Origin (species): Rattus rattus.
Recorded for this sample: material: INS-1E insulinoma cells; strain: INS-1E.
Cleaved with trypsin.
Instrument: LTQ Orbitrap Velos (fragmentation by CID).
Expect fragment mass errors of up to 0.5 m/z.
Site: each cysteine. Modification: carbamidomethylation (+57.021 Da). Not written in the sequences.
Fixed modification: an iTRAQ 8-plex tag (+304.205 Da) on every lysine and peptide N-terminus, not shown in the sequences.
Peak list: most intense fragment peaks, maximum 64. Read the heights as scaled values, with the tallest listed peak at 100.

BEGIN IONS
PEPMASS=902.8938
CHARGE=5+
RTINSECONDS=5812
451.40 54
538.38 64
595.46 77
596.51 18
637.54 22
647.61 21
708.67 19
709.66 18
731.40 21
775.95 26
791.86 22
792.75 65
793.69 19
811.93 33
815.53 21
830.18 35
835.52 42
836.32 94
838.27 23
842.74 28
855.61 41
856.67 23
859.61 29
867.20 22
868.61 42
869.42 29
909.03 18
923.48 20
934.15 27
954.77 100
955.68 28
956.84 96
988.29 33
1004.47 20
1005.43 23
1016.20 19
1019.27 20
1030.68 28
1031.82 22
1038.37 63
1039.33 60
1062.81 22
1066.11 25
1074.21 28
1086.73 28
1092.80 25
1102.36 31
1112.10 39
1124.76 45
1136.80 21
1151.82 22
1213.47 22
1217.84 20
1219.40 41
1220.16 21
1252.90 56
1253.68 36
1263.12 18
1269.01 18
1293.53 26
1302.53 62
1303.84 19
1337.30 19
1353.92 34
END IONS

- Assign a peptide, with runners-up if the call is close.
  QDVYDLLKTNLYQDDAVTGEAAGLALGLVM(ox)LGSK
Estimated confidence: near certain, 99%

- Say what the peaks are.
  451.40 [y1] | 538.38 [y2] | 595.46 [y3] | 596.51 [y3 M+1] | 708.67 [y4] | 792.75 [b8(2+)] | 855.61 [y5] | 856.67 [y5 M+1] | 954.77 [y17(2+) or y6] | 956.84 [b11(2+)] | 1004.47 [y18(2+)] | 1038.37 [b12(2+)] | 1102.36 [b13(2+)] | 1124.76 [y8] | 1151.82 [b7] | 1252.90 [b16(2+)] | 1302.53 [b17(2+)]

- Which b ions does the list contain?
  b7, b8, b11, b12, b13, b16 and b17.

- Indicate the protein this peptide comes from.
  26S proteasome non-ATPase regulatory subunit 1 (Psmd1, O88761, Rattus norvegicus), residues 491 to 524.